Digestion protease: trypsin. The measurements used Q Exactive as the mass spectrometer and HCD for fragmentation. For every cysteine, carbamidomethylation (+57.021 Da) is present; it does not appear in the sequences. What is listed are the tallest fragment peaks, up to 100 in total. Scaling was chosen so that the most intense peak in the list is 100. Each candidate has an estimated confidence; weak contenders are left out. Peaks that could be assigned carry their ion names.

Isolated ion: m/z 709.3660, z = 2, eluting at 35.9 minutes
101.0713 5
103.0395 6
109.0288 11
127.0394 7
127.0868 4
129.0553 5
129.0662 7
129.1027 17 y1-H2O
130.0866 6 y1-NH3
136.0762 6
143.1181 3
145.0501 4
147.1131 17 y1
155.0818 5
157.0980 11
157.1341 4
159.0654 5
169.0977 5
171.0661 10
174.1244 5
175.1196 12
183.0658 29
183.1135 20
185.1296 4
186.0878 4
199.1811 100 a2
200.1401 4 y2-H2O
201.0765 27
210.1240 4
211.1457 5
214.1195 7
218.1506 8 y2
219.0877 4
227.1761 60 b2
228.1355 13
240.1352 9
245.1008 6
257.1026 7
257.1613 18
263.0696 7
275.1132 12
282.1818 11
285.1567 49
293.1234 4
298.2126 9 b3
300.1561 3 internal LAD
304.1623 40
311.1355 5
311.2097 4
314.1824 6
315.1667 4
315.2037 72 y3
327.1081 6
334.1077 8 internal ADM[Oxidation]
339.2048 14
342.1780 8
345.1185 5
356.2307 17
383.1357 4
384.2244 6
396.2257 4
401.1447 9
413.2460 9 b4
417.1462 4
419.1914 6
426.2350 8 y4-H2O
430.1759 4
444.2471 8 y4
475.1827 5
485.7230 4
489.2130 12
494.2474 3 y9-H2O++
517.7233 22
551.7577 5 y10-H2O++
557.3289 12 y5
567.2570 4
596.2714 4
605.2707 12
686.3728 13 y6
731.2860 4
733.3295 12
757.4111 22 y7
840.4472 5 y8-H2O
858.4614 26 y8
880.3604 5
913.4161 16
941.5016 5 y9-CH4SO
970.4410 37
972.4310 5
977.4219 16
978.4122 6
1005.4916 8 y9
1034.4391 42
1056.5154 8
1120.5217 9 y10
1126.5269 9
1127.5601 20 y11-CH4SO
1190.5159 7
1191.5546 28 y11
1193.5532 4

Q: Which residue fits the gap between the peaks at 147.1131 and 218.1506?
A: Gap 71.0375: alanine (A), residue mass 71.0371.

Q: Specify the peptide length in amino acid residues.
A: 13 amino acid residues.

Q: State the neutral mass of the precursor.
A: Taking the proton mass 1.00728 off the m/z and then multiplying by 2 gives 1416.717 Da.

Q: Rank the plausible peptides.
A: LLADM[Oxidation]TAELEPAK
Reliability: 99%
Likely interfering peptide: GAVGVGPM[Oxidation]QWDER (2+), giving b2 129.0662, y1 175.1196, b3 228.1355, b4 285.1567, y2 304.1623, b5 384.2244, y3 419.1914, y4 605.2707, y5 733.3295, y6 880.3604, y7 977.4219, y8 1034.4391